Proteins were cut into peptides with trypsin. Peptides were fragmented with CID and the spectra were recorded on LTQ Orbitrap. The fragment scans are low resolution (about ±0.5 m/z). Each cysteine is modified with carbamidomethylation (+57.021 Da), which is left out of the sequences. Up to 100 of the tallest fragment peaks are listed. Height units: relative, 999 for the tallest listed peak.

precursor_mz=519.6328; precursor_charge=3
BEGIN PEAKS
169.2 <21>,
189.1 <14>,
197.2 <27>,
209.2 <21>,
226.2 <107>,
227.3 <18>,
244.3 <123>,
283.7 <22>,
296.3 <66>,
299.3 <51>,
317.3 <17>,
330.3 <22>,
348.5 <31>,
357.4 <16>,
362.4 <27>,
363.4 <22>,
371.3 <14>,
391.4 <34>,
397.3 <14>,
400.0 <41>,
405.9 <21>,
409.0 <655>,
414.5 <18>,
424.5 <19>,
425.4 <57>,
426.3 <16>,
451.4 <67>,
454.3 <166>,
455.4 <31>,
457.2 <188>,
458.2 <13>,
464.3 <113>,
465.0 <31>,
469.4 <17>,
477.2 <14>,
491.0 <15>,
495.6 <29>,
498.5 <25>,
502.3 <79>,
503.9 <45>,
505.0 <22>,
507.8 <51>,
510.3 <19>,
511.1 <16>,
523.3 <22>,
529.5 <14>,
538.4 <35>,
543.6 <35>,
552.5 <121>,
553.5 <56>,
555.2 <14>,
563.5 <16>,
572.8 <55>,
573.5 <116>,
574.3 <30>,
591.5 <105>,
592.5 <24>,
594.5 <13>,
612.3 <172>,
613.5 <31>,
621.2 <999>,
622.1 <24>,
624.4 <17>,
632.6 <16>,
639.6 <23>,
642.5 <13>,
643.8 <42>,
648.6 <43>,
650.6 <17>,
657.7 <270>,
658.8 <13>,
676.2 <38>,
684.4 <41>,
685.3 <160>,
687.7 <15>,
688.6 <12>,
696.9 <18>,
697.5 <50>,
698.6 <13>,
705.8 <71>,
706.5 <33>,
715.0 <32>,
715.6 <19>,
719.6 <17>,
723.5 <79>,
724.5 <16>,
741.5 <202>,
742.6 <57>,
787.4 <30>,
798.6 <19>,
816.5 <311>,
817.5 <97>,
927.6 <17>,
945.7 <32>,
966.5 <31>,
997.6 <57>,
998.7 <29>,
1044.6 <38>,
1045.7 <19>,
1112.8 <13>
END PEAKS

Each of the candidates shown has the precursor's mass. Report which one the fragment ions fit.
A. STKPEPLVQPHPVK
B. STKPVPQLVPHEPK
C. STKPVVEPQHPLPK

Option: C; peptide: STKPVVEPQHPLPK.

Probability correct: 99%
Matched peaks: y2-H2O 226.2; y2 244.3; b3-H2O 299.3; y7++ 409.0; y4 454.3; y4 M+1 455.4; y12+++ 457.2; y8-H2O++ 464.3; b10++ 552.5; y5-H2O 573.5; y5 591.5; y5 M+1 592.5; b6 612.3; b6 M+1 613.5; y11++ 621.2; b12++ 657.7; y12++ 685.3; b7 741.5; b7 M+1 742.6; y7 816.5; y7 M+1 817.5; y8 945.7; b9 966.5; y9 1044.6; y9 M+1 1045.7